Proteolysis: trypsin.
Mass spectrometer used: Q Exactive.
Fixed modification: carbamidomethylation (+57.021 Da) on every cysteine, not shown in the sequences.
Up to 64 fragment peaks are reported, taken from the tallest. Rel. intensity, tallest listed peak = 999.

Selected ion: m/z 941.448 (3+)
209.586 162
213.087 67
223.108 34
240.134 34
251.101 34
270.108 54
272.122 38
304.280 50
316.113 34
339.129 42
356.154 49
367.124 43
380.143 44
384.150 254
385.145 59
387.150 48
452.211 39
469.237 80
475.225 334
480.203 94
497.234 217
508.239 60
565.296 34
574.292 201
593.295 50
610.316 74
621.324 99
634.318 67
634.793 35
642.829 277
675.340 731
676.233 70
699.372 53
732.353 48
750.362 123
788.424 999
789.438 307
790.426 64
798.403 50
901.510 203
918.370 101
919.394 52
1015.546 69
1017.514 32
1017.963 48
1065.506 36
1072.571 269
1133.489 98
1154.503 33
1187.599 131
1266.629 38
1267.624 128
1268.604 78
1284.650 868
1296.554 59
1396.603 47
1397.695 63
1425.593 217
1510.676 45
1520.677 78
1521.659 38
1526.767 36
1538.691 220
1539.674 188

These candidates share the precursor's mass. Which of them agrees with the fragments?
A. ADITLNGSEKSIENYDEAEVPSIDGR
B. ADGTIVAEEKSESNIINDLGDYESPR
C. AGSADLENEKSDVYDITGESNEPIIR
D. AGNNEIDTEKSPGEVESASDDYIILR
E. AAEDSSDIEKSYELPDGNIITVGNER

E (AAEDSSDIEKSYELPDGNIITVGNER). Matched b and y ions stand at 0 for A, 0 for B, 2 for C, 0 for D and 22 for E.

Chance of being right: 0.99
Ions assigned: 213.087: PD internal, 223.108: SY-CO internal, 251.101: SY internal, 270.108: PDG internal, 272.122: b3, 316.113: AED internal, 380.143: SYE internal, 384.150: PDGN internal, 387.150: b4, 475.225: y4, 497.234: PDGNI internal, 508.239: EKSY internal, 574.292: y5, 610.316: PDGNII internal, 634.318: y12-NH3++, 642.829: y12++, 675.340: y6, 676.233: b7, 699.372: y13++, 788.424: y7, 901.510: y8, 918.370: b9, 1015.546: y9, 1017.514: y18++, 1017.963: b19++, 1065.506: b20-H2O++, 1072.571: y10, 1133.489: b11, 1187.599: y11, 1266.629: y12-H2O, 1267.624: y12-NH3, 1284.650: y12, 1296.554: b12, 1425.593: b13, 1520.677: b14-H2O, 1521.659: b14-NH3, 1526.767: y14, 1538.691: b14